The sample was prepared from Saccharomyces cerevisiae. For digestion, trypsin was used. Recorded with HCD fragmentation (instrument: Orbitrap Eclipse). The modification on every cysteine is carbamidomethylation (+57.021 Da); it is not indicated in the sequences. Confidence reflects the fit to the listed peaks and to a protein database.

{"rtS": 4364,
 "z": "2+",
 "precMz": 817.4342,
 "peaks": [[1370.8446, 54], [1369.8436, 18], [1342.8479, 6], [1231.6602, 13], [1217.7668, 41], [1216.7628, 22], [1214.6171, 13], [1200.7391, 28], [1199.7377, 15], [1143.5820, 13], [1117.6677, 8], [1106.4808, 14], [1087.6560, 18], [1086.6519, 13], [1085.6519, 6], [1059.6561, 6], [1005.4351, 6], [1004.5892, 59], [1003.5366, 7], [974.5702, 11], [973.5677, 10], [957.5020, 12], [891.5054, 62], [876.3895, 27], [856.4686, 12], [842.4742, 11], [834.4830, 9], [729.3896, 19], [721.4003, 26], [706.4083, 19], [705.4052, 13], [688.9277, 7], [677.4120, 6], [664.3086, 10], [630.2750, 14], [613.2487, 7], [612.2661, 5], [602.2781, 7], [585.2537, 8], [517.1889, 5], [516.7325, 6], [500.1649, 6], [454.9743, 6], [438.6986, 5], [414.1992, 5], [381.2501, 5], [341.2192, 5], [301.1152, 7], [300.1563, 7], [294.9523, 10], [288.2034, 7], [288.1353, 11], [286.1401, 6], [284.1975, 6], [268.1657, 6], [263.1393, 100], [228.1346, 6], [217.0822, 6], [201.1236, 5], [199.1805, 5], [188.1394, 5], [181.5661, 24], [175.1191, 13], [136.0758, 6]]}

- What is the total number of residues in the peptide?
  A total of 15 residues.

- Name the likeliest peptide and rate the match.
  SEGENIIGIGQFTIR (99%)

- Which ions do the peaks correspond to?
  y_1 at 175.1191, b_2 at 217.0822, int(GIG) at 228.1346, int(IIG) at 284.1975, y_2 at 288.2034, int(GEN) at 301.1152, int(NII) at 341.2192, int(GENI) at 414.1992, b_5-17 at 500.1649, b_5 at 517.1889, a_6 at 602.2781, b_6-18 at 612.2661, b_6-17 at 613.2487, b_6 at 630.2750, y_6 at 721.4003, y_7 at 834.4830, y_8 at 891.5054, y_9 at 1004.5892, y_10 at 1117.6677

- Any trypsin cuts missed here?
  Zero.